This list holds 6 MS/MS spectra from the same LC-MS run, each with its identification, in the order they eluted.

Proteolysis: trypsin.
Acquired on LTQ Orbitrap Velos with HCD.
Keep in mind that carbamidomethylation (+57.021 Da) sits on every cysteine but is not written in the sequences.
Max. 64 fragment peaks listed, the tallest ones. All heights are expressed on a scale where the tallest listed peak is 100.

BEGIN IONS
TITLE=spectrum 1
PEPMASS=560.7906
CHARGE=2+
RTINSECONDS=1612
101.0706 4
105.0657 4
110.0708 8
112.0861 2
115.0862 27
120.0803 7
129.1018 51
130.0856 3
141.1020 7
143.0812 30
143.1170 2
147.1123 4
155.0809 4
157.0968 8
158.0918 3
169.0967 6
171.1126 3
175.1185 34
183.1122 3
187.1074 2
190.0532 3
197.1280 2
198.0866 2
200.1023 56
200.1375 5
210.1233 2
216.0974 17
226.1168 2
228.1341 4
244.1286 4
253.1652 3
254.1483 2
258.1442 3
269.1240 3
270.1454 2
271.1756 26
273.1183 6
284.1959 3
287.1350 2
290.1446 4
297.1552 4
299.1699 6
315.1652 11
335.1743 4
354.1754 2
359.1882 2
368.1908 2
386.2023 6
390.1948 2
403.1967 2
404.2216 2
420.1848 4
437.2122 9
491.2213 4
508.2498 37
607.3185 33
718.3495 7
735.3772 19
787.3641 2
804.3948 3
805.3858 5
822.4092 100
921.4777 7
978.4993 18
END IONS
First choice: AAGVSQVAFDR, high, 99%
Intensity explained: 90%; Cleavages seen: 9 of 10
Peaks accounted for: {"101.07": "immonium Q", "112.09": "immonium R-NH3", "115.09": "a(2)", "120.08": "immonium F", "129.10": "int GV-CO", "143.08": "b(2)", "143.12": "int VA-CO", "157.10": "int GV", "158.09": "y(1)-NH3", "169.10": "int VS-H2O", "171.11": "int VA", "175.12": "y(1)", "187.11": "int VS", "198.09": "int SQ-H2O", "200.10": "b(3)", "200.14": "int QV-CO", "216.10": "int SQ", "226.12": "int GVS-H2O", "228.13": "int QV", "244.13": "int GVS", "271.18": "a(4)", "273.12": "y(2)-NH3", "290.14": "y(2)", "297.16": "int VSQ-H2O", "299.17": "b(4)", "315.17": "int VSQ", "359.19": "y(6)-H2O²⁺", "368.19": "y(6)²⁺", "386.20": "b(5)", "403.20": "y(7)-NH3²⁺", "420.18": "y(3)-NH3", "437.21": "y(3)", "491.22": "y(4)-NH3", "508.25": "y(4)", "607.32": "y(5)", "718.35": "y(6)-NH3", "735.38": "y(6)", "804.39": "y(7)-H2O", "805.39": "y(7)-NH3", "822.41": "y(7)", "921.48": "y(8)", "978.50": "y(9)"}

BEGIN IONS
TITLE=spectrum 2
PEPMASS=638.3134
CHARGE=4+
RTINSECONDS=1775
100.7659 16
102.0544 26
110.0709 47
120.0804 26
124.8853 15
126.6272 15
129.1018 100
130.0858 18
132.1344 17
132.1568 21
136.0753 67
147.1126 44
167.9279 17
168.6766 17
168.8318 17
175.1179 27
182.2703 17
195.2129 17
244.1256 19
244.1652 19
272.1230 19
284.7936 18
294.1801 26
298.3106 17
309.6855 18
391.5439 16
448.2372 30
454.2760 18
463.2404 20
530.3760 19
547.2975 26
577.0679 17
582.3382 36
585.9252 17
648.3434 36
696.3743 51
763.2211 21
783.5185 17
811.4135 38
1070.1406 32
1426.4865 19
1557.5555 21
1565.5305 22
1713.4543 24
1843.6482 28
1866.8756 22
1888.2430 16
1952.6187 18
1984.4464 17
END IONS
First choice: RPSIQNEADNGLSNDKYTVAMAR, fairly high, 90%
Intensity explained: 29%; Cleavages seen: 8 of 22
Peaks accounted for: {"102.05": "immonium E", "136.08": "immonium Y", "175.12": "y(1)", "448.24": "y(4)", "454.28": "b(4)", "547.30": "y(5)", "582.34": "b(5)", "648.34": "y(6)", "696.37": "b(6)", "811.41": "y(7)"}

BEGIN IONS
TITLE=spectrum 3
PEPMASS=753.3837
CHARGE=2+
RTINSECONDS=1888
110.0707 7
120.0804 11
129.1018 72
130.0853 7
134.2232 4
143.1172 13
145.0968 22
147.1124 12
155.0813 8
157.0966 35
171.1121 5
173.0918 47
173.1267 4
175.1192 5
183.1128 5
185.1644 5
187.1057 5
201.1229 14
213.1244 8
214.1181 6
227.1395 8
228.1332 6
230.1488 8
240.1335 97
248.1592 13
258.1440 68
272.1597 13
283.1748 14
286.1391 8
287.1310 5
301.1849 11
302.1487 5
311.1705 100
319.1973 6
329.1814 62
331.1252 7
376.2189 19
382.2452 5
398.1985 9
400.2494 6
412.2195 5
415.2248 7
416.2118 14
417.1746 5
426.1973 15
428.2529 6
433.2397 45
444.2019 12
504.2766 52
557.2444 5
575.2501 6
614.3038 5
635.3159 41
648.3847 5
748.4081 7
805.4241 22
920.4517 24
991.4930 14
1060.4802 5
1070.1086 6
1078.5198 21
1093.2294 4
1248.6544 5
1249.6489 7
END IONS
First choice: GVTAVSADGLMAGGATK, high, 99%
Intensity explained: 83%; Cleavages seen: 15 of 16
Peaks accounted for: {"129.10": "a(2)", "130.09": "y(1)-NH3", "143.12": "int AV-CO", "145.10": "int TA-CO", "147.11": "y(1)", "155.08": "int TA-H2O", "157.10": "b(2)", "171.11": "int AV", "173.09": "int TA", "173.13": "int VT-CO", "183.11": "int VT-H2O", "187.11": "int VS", "201.12": "int VT", "230.15": "a(3)", "240.13": "b(3)-H2O", "248.16": "y(2)", "258.14": "b(3)", "272.16": "int VTA", "286.14": "int DGL", "301.18": "y(3)-H2O", "311.17": "b(4)-H2O", "319.20": "y(3)", "329.18": "b(4)", "331.13": "int SADG", "376.22": "y(4)", "415.22": "y(5)-H2O", "416.21": "y(5)-NH3", "428.25": "b(5)", "433.24": "y(5)", "504.28": "y(6)", "635.32": "y(7)", "748.41": "y(8)", "805.42": "y(9)", "920.45": "y(10)", "991.49": "y(11)", "1078.52": "y(12)"}

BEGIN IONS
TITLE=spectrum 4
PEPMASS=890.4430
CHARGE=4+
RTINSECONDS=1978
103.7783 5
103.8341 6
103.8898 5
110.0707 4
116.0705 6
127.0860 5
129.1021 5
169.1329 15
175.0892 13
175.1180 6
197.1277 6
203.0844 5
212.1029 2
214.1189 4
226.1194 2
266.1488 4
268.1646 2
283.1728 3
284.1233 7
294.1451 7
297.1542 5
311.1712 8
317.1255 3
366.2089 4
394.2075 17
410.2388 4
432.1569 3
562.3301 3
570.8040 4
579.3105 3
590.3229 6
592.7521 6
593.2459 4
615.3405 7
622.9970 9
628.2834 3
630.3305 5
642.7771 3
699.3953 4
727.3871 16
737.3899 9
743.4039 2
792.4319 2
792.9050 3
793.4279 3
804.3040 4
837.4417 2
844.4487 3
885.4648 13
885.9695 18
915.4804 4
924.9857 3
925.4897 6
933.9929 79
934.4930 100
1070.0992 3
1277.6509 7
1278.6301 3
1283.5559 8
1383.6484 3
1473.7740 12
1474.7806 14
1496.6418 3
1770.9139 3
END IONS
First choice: AMNDDEKPADPVVNPVPPAQPVHPQATQPITER, high, 99%
Intensity explained: 82%; Cleavages seen: 17 of 32
Peaks accounted for: {"110.07": "immonium H", "169.13": "int PV-CO", "175.09": "a(2)", "175.12": "y(1)", "197.13": "int PV", "203.08": "b(2)", "212.10": "int NP", "214.12": "int VN", "226.12": "int QP", "266.15": "int PPA", "284.12": "int PAD", "297.15": "int PAQ", "311.17": "int VNP", "317.13": "b(3)", "394.21": "int PPAQ", "410.24": "int PVVN", "432.16": "b(4)", "570.80": "y(10)²⁺", "579.31": "int PADPVV", "590.32": "int PVPPAQ", "592.75": "b(11)²⁺", "615.34": "y(5)", "623.00": "y(17)³⁺", "630.33": "y(11)-H2O²⁺", "737.39": "y(13)²⁺", "743.40": "y(6)", "792.43": "y(22)³⁺", "792.91": "y(14)-NH3²⁺", "804.30": "b(7)", "844.45": "y(7)", "885.46": "y(16)²⁺", "885.97": "y(16)²⁺ 13C", "915.48": "y(8)", "924.99": "y(17)-H2O²⁺", "925.49": "y(17)-NH3²⁺", "933.99": "y(17)²⁺", "934.49": "y(17)²⁺ 13C", "1277.65": "y(11)", "1283.56": "b(12)", "1473.77": "y(13)", "1474.78": "y(13) 13C", "1496.64": "b(14)"}

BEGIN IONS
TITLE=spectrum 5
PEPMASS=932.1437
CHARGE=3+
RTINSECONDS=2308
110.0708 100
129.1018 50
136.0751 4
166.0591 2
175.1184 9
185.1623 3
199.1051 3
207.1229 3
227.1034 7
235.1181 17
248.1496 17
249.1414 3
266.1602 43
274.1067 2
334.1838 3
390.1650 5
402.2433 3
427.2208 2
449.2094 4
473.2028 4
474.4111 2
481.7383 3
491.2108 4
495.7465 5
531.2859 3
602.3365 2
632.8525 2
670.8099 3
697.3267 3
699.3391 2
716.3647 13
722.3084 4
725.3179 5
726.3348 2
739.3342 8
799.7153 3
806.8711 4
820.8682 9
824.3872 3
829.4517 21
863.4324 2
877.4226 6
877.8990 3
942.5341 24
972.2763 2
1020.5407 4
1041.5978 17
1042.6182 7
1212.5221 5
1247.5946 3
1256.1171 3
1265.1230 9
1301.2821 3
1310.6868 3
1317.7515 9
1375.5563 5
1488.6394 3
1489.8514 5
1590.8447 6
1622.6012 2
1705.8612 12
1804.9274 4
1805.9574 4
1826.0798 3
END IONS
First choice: HKPEYTPHVDTGDYIVIINAEQVR, high, 99%
Intensity explained: 72%; Cleavages seen: 15 of 23
Peaks accounted for: {"110.07": "immonium H", "136.08": "immonium Y", "175.12": "y(1)", "199.11": "int TP", "207.12": "int PH-CO", "227.10": "int PE", "235.12": "int PH", "248.15": "b(2)-H2O", "266.16": "b(2)", "334.18": "int PHV", "390.17": "int PEY", "402.24": "y(3)", "427.22": "b(7)²⁺", "449.21": "int PHVD", "491.21": "int PEYT", "495.75": "b(8)²⁺", "531.29": "y(4)", "602.34": "y(5)", "699.34": "y(6)-NH3", "716.36": "y(6)", "725.32": "int PEYTPH", "739.33": "b(13)²⁺", "820.87": "b(14)²⁺", "829.45": "y(7)", "877.42": "b(15)²⁺", "942.53": "y(8)", "1041.60": "y(9)", "1256.12": "y(22)-H2O²⁺", "1265.12": "y(22)²⁺", "1317.75": "y(11)", "1590.84": "y(14)", "1705.86": "y(15)", "1804.93": "y(16)"}

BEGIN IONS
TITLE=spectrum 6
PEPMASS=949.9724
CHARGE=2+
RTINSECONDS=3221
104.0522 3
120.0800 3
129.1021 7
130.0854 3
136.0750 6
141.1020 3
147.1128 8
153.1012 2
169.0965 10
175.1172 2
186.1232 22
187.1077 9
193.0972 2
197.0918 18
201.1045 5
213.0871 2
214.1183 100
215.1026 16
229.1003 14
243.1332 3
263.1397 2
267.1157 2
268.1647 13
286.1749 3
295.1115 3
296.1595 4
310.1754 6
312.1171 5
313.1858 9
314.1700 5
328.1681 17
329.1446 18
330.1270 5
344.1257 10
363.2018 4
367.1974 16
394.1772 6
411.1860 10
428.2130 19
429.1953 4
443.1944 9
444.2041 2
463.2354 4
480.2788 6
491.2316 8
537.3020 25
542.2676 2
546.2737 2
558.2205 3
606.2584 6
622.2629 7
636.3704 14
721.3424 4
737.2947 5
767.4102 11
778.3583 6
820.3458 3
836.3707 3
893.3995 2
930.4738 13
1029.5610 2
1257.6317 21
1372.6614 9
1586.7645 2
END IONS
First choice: VNVDVDPMVYMVGIGYK, high, 99%
Intensity explained: 83%; Cleavages seen: 13 of 16
Peaks accounted for: {"104.05": "immonium M", "129.10": "y(1)-H2O", "130.09": "y(1)-NH3", "136.08": "immonium Y", "147.11": "y(1)", "186.12": "a(2)", "187.11": "int VD-CO", "197.09": "b(2)-NH3", "201.10": "int PM-CO", "213.09": "int DP", "214.12": "b(2)", "215.10": "int VD", "229.10": "int PM", "263.14": "int VY", "267.12": "int YM-CO", "295.11": "int YM", "296.16": "b(3)-NH3", "310.18": "y(2)", "313.19": "b(3)", "314.17": "int VDV", "328.17": "int PMV", "329.14": "int NVD", "330.13": "int DVD", "344.13": "int DPM", "367.20": "y(3)", "394.18": "int MVY", "411.19": "b(4)-NH3", "428.21": "b(4)", "429.20": "int VDVD", "443.19": "int VDPM", "480.28": "y(4)", "491.23": "int PMVY", "537.30": "y(5)", "636.37": "y(6)", "721.34": "int PMVYMV", "767.41": "y(7)", "930.47": "y(8)", "1257.63": "y(11)", "1372.66": "y(12)", "1586.76": "y(14)"}